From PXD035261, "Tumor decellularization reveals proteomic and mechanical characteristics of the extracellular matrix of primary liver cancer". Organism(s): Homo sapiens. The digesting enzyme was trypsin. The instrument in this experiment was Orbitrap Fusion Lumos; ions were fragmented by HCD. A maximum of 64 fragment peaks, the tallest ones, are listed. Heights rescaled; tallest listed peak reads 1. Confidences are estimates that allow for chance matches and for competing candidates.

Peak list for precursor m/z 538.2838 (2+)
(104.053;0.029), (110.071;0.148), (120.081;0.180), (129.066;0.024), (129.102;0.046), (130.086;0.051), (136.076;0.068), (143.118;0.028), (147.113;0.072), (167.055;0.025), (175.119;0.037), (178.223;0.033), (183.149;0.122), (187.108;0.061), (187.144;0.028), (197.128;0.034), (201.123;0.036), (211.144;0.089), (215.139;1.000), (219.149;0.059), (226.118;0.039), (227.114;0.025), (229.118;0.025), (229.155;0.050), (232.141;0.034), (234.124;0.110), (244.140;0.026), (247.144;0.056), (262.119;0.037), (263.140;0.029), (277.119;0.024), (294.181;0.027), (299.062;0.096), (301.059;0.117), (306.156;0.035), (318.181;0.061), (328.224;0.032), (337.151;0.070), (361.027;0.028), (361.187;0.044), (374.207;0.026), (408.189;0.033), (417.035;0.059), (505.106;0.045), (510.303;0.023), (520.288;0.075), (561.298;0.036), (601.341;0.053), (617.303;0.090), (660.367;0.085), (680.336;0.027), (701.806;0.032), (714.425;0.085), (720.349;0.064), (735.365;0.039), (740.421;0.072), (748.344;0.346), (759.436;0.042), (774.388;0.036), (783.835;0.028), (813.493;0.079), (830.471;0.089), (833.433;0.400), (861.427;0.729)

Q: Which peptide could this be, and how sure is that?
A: {"SRPEFMLPV": "98%"}

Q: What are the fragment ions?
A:
ion	m/z
imm M	104.053
imm F	120.081
int. LP-CO	183.149
y2-H2O	197.128
int. LP	211.144
y2	215.139
b2-NH3	227.114
b2	244.140
int. EF	277.119
y3	328.224
b5	617.303
a6	720.349
b6	748.344
a7	833.433
b7	861.427

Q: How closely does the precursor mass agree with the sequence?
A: That is an error of -0.1 ppm, since the calculated m/z is 538.2839.

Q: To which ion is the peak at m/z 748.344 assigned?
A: m/z 748.344 is assigned as b6, that is, the first 6 residues (SRPEFM), charge 1+.